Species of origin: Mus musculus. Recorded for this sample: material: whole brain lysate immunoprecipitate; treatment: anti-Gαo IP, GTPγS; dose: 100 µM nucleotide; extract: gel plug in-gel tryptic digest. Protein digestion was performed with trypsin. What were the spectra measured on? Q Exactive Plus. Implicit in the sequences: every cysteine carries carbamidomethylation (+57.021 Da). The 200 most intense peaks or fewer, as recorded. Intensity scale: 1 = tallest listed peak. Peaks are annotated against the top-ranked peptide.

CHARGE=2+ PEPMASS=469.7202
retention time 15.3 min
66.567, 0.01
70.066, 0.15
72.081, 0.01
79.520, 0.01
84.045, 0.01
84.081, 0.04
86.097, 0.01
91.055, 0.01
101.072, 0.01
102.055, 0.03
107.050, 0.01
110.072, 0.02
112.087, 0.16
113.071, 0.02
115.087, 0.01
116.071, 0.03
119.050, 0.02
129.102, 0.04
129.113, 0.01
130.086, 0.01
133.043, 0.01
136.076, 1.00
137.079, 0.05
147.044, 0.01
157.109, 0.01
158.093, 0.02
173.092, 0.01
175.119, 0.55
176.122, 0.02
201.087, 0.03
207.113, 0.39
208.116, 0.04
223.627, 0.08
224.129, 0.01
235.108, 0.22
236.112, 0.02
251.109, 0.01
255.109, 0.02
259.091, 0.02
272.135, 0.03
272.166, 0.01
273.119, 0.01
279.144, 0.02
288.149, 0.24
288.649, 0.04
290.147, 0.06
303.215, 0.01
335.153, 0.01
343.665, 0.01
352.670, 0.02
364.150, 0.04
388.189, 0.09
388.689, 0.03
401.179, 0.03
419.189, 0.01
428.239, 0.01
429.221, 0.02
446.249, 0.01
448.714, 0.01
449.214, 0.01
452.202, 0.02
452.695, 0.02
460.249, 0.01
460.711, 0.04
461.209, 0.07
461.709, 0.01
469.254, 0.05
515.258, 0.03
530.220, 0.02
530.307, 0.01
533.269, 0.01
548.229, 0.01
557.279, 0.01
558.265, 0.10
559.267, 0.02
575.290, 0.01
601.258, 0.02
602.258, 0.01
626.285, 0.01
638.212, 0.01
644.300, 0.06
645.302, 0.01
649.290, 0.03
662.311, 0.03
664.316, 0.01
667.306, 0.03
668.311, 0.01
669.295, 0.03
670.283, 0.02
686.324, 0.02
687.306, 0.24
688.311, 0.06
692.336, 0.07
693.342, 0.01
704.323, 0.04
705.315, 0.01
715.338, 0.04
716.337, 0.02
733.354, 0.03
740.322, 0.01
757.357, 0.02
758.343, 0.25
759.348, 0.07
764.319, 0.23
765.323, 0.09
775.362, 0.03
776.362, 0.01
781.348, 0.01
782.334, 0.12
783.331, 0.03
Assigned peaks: [(175.12, "y1 +R"), (290.15, "y2 +D"), (446.25, "y3 +R"), (575.29, "y4 +E"), (288.15, "y4^2"), (352.67, "y5^2 +E"), (775.36, "y6 +A"), (388.19, "y6^2"), (235.11, "b2 +YA"), (364.15, "b3 +E"), (649.29, "b5 +ER"), (764.32, "b6 +D"), (157.11, "y1-H2O"), (158.09, "y1-NH3"), (272.14, "y2-H2O"), (273.12, "y2-NH3"), (428.24, "y3-H2O"), (429.22, "y3-NH3"), (557.28, "y4-H2O"), (558.27, "y4-NH3"), (279.14, "y4-H2O^2"), (686.32, "y5-H2O"), (687.31, "y5-NH3"), (343.67, "y5-H2O^2"), (757.36, "y6-H2O"), (758.34, "y6-NH3"), (207.11, "a2"), (460.71, "prec-H2O^2"), (461.21, "prec-NH3^2"), (173.09, "int. AE-CO"), (201.09, "int. AE"), (259.09, "int. EE"), (401.18, "int. ERD"), (530.22, "int. EERD"), (84.05, "E-H2O immonium"), (102.06, "E immonium"), (112.09, "R-NH3 immonium"), (129.11, "R immonium"), (136.08, "Y immonium"), (137.08, "Y immonium 13C"), (176.12, "y1 13C"), (208.12, "a2 13C"), (236.11, "b2 13C"), (288.65, "y4^2 13C"), (388.69, "y6^2 13C"), (461.71, "prec-NH3^2 13C"), (559.27, "y4-NH3 13C"), (688.31, "y5-NH3 13C"), (759.35, "y6-NH3 13C"), (765.32, "b6 13C"), (776.36, "y6 13C")]
Match: YAEERDR
Posterior probability: 98%
Molecular formula: C38H59N13O15 | Share of listed intensity explained: 78% | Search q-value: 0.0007